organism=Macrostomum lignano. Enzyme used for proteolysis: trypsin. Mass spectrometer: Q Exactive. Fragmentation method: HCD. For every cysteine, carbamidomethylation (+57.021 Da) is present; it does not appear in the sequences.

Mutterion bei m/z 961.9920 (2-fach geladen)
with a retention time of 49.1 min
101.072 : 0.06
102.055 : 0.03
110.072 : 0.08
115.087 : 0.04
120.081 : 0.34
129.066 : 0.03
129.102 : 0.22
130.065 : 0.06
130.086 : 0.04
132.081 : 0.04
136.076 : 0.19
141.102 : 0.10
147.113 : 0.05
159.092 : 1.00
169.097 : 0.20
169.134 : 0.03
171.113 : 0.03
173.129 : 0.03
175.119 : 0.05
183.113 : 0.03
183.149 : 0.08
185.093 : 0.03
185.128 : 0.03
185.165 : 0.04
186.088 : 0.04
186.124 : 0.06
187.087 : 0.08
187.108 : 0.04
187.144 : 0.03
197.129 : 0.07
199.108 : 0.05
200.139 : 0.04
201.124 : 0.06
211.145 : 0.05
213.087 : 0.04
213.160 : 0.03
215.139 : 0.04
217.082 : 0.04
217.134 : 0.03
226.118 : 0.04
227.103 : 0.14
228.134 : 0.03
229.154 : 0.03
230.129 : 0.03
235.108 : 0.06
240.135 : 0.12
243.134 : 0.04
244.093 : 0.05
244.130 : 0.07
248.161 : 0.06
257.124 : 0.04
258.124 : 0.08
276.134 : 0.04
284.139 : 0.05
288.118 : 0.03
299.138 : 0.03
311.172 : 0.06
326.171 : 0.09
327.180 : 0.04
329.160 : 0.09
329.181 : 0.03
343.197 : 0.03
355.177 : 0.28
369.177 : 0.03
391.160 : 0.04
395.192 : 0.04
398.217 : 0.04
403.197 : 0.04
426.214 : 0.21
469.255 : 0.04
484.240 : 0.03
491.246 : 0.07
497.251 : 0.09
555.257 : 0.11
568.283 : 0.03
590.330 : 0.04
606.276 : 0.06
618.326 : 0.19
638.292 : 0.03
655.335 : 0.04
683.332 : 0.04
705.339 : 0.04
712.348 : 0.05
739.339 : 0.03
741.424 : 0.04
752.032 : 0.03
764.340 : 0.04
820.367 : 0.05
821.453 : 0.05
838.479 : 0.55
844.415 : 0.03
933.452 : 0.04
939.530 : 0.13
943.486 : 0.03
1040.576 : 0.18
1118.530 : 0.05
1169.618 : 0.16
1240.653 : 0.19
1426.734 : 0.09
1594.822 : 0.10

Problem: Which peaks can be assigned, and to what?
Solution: 741.424: y7, 838.479: y8, 939.530: y9, 1040.576: y10, 1169.618: y11, 1240.653: y12, 1426.734: y13, 1594.822: y15, 329.160: b3, 426.214: b4, 497.251: b5, 683.332: b6, 213.160: y2-H2O, 821.453: y8-NH3, 115.087: a2, 398.217: a4, 469.255: a5, 655.335: a6, 355.177: int AWP, 555.257: int PAWAE, 102.055: immonium E, 159.092: immonium W

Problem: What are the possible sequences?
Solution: AAWPAWAETTPPARGEIV (99%)

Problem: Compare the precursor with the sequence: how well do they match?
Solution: Calc. m/z 961.9916, error +0.4 ppm.

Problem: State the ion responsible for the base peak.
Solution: The peak at m/z 159.092 belongs to immonium W, i.e. the immonium ion of tryptophan.

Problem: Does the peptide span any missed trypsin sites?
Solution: Yes: after R14 (1 in all).

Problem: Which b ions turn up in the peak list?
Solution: b3, b4, b5 and b6.